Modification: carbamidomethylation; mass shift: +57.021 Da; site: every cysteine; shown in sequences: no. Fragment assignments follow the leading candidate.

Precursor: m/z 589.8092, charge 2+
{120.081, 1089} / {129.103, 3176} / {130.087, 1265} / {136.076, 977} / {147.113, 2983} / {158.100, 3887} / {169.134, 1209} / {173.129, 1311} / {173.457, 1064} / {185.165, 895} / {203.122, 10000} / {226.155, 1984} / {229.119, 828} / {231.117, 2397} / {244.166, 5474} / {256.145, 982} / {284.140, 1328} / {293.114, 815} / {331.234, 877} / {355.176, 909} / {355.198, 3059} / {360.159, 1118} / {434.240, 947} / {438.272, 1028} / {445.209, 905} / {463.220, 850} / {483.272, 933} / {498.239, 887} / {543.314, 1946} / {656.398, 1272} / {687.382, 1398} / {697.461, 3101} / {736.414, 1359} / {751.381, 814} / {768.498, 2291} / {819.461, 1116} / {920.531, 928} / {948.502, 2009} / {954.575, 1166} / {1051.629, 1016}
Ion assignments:
129.103: y1-H2O
130.087: y1-NH3
136.076: imm Y
147.113: y1
203.122: a2
229.119: int(VE)
231.117: b2
244.166: y2
293.114: int(EY)
355.198: y3-H2O
360.159: b3
463.220: int(EYLG)
543.314: y5
656.398: y6
819.461: y7
948.502: y8
Proposed peptides:
- MVEYLGIEPK 99%
Formula: C54H87N11O16S; Monoisotopic mass: 1177.6053 Da; Error: -1.2 ppm; Intensity explained: 55%; Bond coverage: 6 of 9; Protein's organism: Fusobacterium nucleatum
Another precursor seems to contribute: KPWAPVGIALK (2+), giving b2 226.155, y3 331.234, b4 483.272, y7 697.461, b7 736.414, y8 768.498, b9 920.531, y9 954.575, y10 1051.629

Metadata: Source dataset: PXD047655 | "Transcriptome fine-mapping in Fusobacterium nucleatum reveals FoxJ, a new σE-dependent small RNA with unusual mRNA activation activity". The specimen is from Fusobacterium nucleatum subsp. nucleatum ATCC 23726. Recorded for this sample: strain: ATCC 23726; material: cells; genome: NZ_CP028109.1. Enzyme: trypsin. The peptide ions were fragmented by HCD; the mass spectrometer was Orbitrap Fusion.